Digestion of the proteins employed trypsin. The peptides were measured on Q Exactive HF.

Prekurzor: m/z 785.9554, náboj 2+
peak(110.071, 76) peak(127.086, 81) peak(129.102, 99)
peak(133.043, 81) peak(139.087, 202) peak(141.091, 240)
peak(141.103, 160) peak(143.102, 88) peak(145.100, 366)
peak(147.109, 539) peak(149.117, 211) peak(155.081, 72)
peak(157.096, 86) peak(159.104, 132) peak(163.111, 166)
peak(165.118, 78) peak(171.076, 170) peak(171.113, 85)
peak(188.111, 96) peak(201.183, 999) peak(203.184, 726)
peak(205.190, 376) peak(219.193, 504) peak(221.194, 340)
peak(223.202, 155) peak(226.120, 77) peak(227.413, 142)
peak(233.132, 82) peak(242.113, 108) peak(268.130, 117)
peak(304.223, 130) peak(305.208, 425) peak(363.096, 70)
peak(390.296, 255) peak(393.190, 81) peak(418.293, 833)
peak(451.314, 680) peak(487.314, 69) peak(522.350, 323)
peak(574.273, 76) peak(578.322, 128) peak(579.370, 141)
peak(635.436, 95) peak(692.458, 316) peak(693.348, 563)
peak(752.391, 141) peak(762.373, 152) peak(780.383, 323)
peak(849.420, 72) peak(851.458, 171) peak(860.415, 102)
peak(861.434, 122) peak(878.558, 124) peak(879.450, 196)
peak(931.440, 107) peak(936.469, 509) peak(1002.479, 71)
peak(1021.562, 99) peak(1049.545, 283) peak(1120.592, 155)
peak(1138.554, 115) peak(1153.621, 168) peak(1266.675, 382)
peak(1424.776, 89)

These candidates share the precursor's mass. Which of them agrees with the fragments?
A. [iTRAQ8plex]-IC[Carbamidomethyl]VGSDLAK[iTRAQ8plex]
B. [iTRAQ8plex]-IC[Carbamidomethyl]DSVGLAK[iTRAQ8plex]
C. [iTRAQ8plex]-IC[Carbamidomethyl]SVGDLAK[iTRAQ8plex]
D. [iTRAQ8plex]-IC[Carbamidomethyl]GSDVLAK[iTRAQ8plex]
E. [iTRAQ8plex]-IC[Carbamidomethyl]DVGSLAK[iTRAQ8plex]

B fits best.

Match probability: 99%
Interpreted peaks:
- y1, 451.314
- y2, 522.350
- y3, 635.436
- y4, 692.458
- y6, 878.558
- y8, 1153.621
- b1, 418.293
- b2, 578.322
- b3, 693.348
- b4, 780.383
- b5, 879.450
- b6, 936.469
- b7, 1049.545
- b8, 1120.592
- b4-H2O, 762.373
- b5-H2O, 861.434
- a1, 390.296
- a4, 752.391
- a5, 851.458
- a7, 1021.562
- int C[Carbamidomethyl]DS, 363.096
- immonium C(cam), 133.043